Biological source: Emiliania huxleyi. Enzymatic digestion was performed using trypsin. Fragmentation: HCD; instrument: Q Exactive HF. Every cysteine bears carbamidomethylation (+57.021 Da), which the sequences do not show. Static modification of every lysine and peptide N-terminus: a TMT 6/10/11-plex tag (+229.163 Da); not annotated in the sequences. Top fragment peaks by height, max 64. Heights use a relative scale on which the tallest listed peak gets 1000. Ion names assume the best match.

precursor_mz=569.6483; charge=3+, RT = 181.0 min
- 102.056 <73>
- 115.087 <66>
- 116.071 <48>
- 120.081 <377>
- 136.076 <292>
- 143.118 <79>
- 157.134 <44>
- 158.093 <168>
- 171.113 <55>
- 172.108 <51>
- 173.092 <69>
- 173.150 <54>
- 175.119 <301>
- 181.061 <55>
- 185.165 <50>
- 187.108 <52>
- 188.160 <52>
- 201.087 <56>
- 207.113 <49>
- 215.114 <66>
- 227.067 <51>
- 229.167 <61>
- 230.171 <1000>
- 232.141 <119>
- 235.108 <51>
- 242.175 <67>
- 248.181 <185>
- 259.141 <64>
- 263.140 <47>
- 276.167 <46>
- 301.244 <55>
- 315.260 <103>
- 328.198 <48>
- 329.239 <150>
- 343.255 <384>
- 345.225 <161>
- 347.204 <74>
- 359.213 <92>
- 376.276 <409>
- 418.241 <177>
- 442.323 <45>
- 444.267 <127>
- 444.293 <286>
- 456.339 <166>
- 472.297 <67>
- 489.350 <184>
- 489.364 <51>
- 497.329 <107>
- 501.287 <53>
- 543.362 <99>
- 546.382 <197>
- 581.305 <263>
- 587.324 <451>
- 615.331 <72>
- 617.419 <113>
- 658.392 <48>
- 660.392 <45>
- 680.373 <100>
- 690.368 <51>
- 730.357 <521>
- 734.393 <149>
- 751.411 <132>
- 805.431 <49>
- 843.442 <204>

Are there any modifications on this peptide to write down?
The answer is no.

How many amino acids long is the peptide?
Residues: 14.

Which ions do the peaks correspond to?
175.12  y(1) +R
276.17  y(2) +T
347.20  y(3) +A
418.24  y(4) +A
581.31  y(5) +Y
680.37  y(6) +V
751.41  y(7) +A
329.24  b(1) +V
444.27  b(2) +D
501.29  b(3) +G
615.33  b(4) +N
730.36  b(5) +D
843.44  b(6) +L
158.09  y(1)-NH3
259.14  y(2)-NH3
301.24  a(1)
136.08  Y immonium
230.17  intact tag

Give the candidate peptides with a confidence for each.
1) VDGNDLLAVYAATR (confidence 0.99)

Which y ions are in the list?
y1, y2, y3, y4, y5, y6 and y7.

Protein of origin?
2-oxoisovalerate dehydrogenase subunit alpha (EHUX00137_LOCUS34270, A0A7S3T8R7), residues 279 to 292; the same sequence is also encoded elsewhere (other genes: 2).